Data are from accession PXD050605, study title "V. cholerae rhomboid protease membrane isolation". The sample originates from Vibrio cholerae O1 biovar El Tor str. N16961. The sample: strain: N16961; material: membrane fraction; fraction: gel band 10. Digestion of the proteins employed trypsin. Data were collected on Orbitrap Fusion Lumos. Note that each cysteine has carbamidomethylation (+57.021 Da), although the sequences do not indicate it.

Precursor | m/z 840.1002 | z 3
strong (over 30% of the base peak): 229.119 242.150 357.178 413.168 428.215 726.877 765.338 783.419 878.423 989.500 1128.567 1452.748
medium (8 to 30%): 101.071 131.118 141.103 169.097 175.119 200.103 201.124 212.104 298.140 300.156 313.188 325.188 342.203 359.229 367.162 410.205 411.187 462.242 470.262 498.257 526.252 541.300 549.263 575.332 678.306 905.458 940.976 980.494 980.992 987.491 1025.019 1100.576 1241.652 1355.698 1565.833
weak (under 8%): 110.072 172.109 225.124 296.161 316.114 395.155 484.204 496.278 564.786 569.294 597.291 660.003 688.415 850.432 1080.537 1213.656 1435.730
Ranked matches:
1) IDLQAPAEDLPNLHLLSESTGER [99%]
Modified residues: none
Elemental formula: C108H176N30O39
Calculated monoisotopic mass: 2517.2711 Da
Bond coverage: 16 of 22
Species: Vibrio cholerae
Observed mass: 2517.279 Da
Residues the ladder does not order: I1-D2, E8-D9, H14-L15, S19-E22
Peak identities: 1452.748 (y13) | 989.500 (y18++) | 413.168 (int PAED) | 1128.567 (y10) | 229.119 (b2) | 878.423 (y8) | 726.877 (y13++) | 242.150 (int LQ) | 428.215 (int DLQA) | 765.338 (y7) | 357.178 (int DLQ) | 783.419 (y14++) | 1025.019 (y19++) | 201.124 (a2) | 526.252 (int PAEDL) | 342.203 (b3) | 298.140 (int PAE) | 549.263 (y5) | 169.097 (int AP) | 541.300 (b5) | 313.188 (int LQA) | 175.119 (y1) | 1241.652 (y11) | 470.262 (b4) | 980.992 (y18-NH3++) | 940.976 (y17++) | 141.103 (int AP-CO) | 200.103 (int QA) | 101.071 (imm(Q)) | 905.458 (y16++) | 678.306 (y6) | 1355.698 (y12) | 212.104 (int PN) | 575.332 (int PNLHL) | 1565.833 (y14) | 325.188 (int LPN) | 980.494 (y18-H2O++) | 1080.537 (y20-NH3++) | 1435.730 (y13-NH3) | 564.786 (y10++) | 316.114 (int AED) | 688.415 (int PNLHLL) | 172.109 (int QA-CO) | 110.072 (imm(H))